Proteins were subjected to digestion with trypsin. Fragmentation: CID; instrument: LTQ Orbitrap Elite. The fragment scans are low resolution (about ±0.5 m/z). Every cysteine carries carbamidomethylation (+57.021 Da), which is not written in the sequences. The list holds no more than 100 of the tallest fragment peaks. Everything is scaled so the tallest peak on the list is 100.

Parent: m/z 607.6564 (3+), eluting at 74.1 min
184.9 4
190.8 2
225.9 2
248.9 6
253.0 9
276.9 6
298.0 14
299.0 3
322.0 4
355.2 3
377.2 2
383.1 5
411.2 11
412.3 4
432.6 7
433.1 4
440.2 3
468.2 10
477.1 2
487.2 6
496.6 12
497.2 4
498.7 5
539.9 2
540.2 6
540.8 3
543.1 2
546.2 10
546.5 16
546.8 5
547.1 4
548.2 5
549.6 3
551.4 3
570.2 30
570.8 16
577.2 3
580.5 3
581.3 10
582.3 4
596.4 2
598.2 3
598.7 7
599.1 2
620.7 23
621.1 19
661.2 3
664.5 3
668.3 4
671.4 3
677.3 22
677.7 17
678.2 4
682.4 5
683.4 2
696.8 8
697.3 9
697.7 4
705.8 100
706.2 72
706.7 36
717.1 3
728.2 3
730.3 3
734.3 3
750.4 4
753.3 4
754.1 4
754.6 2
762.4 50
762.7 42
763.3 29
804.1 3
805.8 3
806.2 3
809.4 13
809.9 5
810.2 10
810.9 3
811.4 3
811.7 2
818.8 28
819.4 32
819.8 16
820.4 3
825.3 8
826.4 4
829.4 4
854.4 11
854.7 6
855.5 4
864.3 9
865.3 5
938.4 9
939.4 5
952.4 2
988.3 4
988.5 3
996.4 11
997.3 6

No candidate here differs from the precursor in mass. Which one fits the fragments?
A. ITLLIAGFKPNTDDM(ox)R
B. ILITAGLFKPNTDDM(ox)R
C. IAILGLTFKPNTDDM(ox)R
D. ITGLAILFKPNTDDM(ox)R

Answer: C
b and y ions with a match: 12 for A, 10 for B, 20 for C and 12 for D.

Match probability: 99%
Labelled peaks:
705.8: y12(2+)
762.4: y13(2+)
819.4: y14(2+)
570.2: y9(2+) or y15(3+)
620.7: y10(2+)
677.3: y11(2+)
546.5: y14(3+)
298.0: b3
496.6: y8(2+)
854.4: y15(2+)
411.2: b4
468.2: b5
581.3: b6
864.3: y7
696.8: y12-H2O(2+)
865.3: y7 M+1
682.4: b7
582.3: b6 M+1
829.4: b8
322.0: y2
412.3: b4 M+1
683.4: b7 M+1